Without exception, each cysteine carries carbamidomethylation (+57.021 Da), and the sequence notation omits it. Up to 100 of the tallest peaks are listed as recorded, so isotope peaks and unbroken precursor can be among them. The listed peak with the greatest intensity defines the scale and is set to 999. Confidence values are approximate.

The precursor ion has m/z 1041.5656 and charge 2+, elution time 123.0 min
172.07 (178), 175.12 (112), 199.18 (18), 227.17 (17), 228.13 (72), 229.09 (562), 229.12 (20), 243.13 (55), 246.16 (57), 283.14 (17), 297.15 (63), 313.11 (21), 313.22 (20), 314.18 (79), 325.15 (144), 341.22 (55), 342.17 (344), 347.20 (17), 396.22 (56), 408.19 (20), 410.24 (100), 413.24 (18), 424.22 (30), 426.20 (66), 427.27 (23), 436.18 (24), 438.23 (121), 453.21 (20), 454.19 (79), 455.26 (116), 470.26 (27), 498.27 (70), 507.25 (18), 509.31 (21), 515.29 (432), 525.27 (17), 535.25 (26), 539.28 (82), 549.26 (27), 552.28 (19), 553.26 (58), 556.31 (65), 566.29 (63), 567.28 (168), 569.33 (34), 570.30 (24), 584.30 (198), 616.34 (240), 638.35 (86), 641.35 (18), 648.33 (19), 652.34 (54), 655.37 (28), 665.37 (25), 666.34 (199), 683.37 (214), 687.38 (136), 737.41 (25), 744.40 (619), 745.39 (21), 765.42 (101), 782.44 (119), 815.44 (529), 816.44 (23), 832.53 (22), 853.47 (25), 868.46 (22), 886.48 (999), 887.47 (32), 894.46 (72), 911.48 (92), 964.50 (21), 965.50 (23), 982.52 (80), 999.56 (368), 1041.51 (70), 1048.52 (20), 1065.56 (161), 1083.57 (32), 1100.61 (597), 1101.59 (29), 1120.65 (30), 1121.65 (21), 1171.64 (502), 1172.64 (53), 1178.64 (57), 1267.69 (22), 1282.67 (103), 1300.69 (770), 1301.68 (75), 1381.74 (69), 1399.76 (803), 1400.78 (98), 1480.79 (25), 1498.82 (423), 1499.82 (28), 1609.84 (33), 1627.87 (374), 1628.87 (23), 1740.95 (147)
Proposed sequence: NGGLLEVVEATIAAGATPATAR 99%
Mods: none | Theoretical neutral mass: 2081.1117 Da | Error: +2.4 ppm | Share of listed intensity explained: 88% | Bond coverage: 19 of 21 | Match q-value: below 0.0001 | Stretches of unproven order: N1-G2, P18-A19
What each peak is: 172.07 (b2), 175.12 (y1), 199.18 (internal LL-CO), 227.17 (internal LL), 228.13 (internal GGL), 229.09 (b3), 243.13 (internal LE), 246.16 (y2), 314.18 (a4), 325.15 (b4-NH3), 341.22 (internal GGLL), 342.17 (b4), 347.20 (y3), 427.27 (a5), 438.23 (b5-NH3), 455.26 (b5), 498.27 (y5-NH3), 515.29 (y5), 556.31 (a6), 566.29 (b6-H2O), 567.28 (b6-NH3), 584.30 (b6), 616.34 (y6), 665.37 (b7-H2O), 666.34 (b7-NH3), 683.37 (b7), 687.38 (y7), 744.40 (y8), 765.42 (b8-NH3), 782.44 (b8), 815.44 (y9), 816.44 (y9 isotope), 868.46 (y10-H2O), 886.48 (y10), 887.47 (y10 isotope), 894.46 (b9-NH3), 911.48 (b9), 965.50 (b10-NH3), 982.52 (b10), 999.56 (y11), 1065.56 (b11-H2O), 1083.57 (b11), 1100.61 (y12), 1171.64 (y13), 1172.64 (y13 isotope), 1178.64 (b12-H2O), 1267.69 (b13), 1282.67 (y14-H2O), 1300.69 (y14), 1301.68 (y14 isotope), 1381.74 (y15-H2O), 1399.76 (y15), 1498.82 (y16), 1499.82 (y16 isotope), 1609.84 (y17-H2O), 1627.87 (y17), 1628.87 (y17 isotope), 1740.95 (y18)

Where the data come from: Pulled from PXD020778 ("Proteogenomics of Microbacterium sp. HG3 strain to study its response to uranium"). Biological source: Microbacterium sp. Proteins were digested with trypsin. The peptides were measured on Q Exactive HF.